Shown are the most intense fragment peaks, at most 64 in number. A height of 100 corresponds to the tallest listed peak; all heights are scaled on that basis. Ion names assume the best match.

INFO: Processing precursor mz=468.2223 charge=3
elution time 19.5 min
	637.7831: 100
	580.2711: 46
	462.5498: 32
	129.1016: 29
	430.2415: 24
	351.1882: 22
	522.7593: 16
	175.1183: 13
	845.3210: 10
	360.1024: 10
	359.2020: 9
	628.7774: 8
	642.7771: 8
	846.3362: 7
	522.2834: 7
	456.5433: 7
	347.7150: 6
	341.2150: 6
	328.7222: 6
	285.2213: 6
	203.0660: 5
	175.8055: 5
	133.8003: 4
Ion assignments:
| m/z | ion |
|---|---|
| 175.1183 | y1 |
| 359.2020 | y3 |
| 430.2415 | y4 |
| 351.1882 | y6^2+ |
| 522.7593 | y9^2+ |
| 580.2711 | y10^2+ |
| 637.7831 | y11^2+ |
| 628.7774 | y11-H2O^2+ |
| 462.5498 | precursor-NH3^3+ |
| 360.1024 | internal-DDE |
Peptide call: KDDEVDRDAPSR - 99%
Modifications: none
Elemental formula: C55H91N19O24
Precursor mass error: -2.4 ppm
Share of listed intensity explained: 73%
Cleavages seen: 7 of 11
Taxon: Homo sapiens
Observed mass: 1401.645 Da
Stretches of unproven order: E4-D6, R7-D8, P10-S11

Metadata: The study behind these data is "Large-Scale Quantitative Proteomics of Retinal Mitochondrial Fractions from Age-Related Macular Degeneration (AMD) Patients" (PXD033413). The sample originates from Homo sapiens. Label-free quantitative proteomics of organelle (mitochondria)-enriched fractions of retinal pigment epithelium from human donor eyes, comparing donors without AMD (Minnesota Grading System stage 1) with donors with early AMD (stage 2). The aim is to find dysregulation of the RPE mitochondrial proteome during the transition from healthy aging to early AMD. Experimental condition: material: retinal pigment epithelium, organelle-enriched fraction; clinical group: early AMD (Minnesota Grading System stage 2). Protease for the digest: trypsin. Data acquired on Orbitrap Fusion Lumos.